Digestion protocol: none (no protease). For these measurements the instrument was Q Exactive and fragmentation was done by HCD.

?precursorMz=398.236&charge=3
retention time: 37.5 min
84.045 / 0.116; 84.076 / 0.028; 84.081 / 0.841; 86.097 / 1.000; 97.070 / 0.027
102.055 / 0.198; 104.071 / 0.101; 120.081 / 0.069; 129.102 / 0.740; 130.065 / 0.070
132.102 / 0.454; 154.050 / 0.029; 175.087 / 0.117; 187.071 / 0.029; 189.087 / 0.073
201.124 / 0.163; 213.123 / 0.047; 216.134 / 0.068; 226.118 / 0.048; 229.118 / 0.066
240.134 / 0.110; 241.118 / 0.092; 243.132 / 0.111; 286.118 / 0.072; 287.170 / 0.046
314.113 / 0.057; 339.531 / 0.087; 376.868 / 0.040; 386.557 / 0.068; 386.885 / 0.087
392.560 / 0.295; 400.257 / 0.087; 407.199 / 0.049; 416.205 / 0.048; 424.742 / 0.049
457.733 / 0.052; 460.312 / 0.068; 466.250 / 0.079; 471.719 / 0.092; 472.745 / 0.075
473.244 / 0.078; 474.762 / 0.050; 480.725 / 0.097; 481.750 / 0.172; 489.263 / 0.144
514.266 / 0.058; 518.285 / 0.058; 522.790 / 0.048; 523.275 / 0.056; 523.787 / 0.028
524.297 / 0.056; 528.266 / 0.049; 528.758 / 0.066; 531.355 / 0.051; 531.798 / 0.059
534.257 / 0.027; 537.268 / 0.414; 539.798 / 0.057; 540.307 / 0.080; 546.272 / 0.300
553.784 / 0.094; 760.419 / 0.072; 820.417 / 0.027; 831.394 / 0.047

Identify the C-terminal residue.
Leucine or isoleucine, symbol L/I.

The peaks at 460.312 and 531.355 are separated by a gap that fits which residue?
The gap equals 71.043 and corresponds to alanine (A), which has a residue mass of 71.037.

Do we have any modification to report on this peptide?
Negative.

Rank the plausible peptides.
KEFEKASKIL (confidence 99%)

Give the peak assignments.
84.045 (immonium E-H2O), 84.081 (immonium K-NH3), 86.097 (immonium L/I), 102.055 (immonium E), 120.081 (immonium F), 132.102 (y1), 240.134 (b2-H2O), 241.118 (b2-NH3), 287.170 (int(KAS)), 392.560 (precursor-NH3³⁺), 400.257 (int(ASKI)), 460.312 (y4), 466.250 (b8-NH3²⁺), 474.762 (b8²⁺), 522.790 (b9-NH3²⁺), 524.297 (y9-NH3²⁺), 531.355 (y5), 534.257 (b4), 820.417 (b7)

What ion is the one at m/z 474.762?
Peak m/z 474.762 -> b8²⁺: the first 8 residues (KEFEKASK), charge 2+.

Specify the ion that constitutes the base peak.
m/z 86.097 is labelled immonium L/I, which refers to the immonium ion of leucine or isoleucine.

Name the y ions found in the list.
y1, y4 and y5.